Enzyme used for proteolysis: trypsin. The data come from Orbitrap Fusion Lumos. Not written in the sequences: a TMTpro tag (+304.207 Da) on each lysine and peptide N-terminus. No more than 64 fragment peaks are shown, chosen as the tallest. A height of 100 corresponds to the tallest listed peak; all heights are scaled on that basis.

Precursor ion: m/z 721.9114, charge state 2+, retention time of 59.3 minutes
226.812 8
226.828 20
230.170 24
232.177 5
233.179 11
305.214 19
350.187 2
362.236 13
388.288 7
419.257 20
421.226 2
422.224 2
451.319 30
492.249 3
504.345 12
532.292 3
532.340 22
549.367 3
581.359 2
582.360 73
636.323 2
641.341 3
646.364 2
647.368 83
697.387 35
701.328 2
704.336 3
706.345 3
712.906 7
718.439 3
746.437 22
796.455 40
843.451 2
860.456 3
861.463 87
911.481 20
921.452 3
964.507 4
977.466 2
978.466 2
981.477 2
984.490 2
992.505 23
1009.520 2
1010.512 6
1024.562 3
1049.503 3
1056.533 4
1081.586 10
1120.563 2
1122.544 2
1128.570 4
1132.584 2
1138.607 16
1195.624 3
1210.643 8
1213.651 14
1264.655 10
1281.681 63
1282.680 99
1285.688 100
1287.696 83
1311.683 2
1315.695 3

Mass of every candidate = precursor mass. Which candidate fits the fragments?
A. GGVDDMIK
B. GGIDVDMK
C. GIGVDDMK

GGIDVDMK, choice B. Totals of matched b and y ions: 6 for A, 14 for B and 10 for C.

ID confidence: 99%
What each peak is: y1+ = 451.319 | y2+ = 582.360 | y3+ = 697.387 | y4+ = 796.455 | y5+ = 911.481 | y6+ = 1024.562 | y7+ = 1081.586 | b1+ = 362.236 | b2+ = 419.257 | b3+ = 532.340 | b4+ = 647.368 | b5+ = 746.437 | b6+ = 861.463 | b7+ = 992.505 | y7-H2O++ = 532.292 | b6-H2O+ = 843.451 | a3+ = 504.345 | a5+ = 718.439 | a7+ = 964.507 | parent-H2O++ = 712.906 | intact tag = 305.214